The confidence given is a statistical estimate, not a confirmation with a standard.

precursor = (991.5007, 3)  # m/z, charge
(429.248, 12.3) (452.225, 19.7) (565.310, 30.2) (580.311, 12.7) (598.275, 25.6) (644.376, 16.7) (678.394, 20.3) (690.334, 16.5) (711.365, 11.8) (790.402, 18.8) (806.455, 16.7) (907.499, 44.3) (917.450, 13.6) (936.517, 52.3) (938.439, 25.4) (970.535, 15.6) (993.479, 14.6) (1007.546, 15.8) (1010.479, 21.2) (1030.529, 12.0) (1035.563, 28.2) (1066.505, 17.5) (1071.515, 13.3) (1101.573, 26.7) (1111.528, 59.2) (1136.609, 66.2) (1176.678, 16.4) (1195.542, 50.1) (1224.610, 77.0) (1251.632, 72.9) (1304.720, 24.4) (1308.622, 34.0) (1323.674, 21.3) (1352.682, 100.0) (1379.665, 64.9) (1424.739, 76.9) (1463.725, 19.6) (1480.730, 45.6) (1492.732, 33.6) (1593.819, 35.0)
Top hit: DLLHTPNM[Oxidation]QELALQTDTQTQILYNR, 0.99
Modified residues: oxidation on M8 | Formula: C127H206N36O44S | Share of listed intensity explained: 60% | Measured neutral mass: 2971.480 Da | Order not fixed by the main ion series: D1-T5, P6-M8, Y23-R25
Peak assignments:
ion	m/z
y3	452.23
y4	565.31
y5	678.39
y6	806.46
y7	907.50
y8	1035.56
y9	1136.61
y10	1251.63
y11	1352.68
y12	1480.73
y13	1593.82
b5	580.31
b8	938.44
b9	1066.51
b10	1195.54
b10(2+)	598.28
b11	1308.62
b12	1379.67
b12(2+)	690.33
b13	1492.73
y12-NH3	1463.73

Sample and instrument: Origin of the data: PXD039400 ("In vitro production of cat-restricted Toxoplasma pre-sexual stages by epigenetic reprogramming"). Species in the dataset: Homo sapiens and Toxoplasma gondii RH. The sample: strain: RH AP2XII-1 mAID / AP2XI-2 mAID; material: infected human foreskin fibroblast cells; genotype: AP2XII-1 and AP2XI-2 conditional double knockdown (auxin-inducible degron); treatment: indole-3-acetic acid (AP2 depletion); time: 48 h; medium: DMEM with 10% fetal bovine serum. The digesting enzyme was trypsin. Instrument used: Q Exactive HF.